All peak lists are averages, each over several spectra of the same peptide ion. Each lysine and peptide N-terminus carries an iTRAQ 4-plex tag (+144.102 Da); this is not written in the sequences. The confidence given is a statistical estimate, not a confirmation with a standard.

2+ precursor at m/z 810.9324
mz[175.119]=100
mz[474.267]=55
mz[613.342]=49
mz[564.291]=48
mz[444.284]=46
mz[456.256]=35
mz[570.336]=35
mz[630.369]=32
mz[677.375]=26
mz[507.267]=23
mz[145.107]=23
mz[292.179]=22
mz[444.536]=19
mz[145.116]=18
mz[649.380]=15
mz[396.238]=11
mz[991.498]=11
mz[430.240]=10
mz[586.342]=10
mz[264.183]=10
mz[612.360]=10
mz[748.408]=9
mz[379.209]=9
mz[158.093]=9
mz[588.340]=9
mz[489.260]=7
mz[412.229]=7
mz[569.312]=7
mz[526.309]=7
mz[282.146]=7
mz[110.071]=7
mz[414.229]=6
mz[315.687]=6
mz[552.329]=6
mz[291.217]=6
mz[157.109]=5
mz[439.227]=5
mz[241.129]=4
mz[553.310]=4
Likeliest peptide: FSQGLAQDPTTRR 99%
Modifications: only the fixed ones; Calculated mass: 1619.8502 Da; Explained intensity: 61%; Backbone bonds with an ion: 8 of 12; Source protein: Photosystem I P700 chlorophyll a apoprotein A2 (psaB, P56767); Residues: 8-20; Taxon: Arabidopsis thaliana
Annotated peaks: 145.107 intact tag | 157.109 y1-H2O | 158.093 y1-NH3 | 175.119 y1 | 264.183 a1 | 292.179 b1 | 379.209 b2 | 456.256 int. PTTR | 489.260 b3-H2O | 507.267 b3 | 564.291 b4 | 612.360 y5-H2O | 613.342 y5-NH3 | 630.369 y5 | 649.380 a5 | 677.375 b5 | 748.408 b6 | 991.498 b8

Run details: Species of origin: Arabidopsis thaliana. Precursors were fragmented using HCD.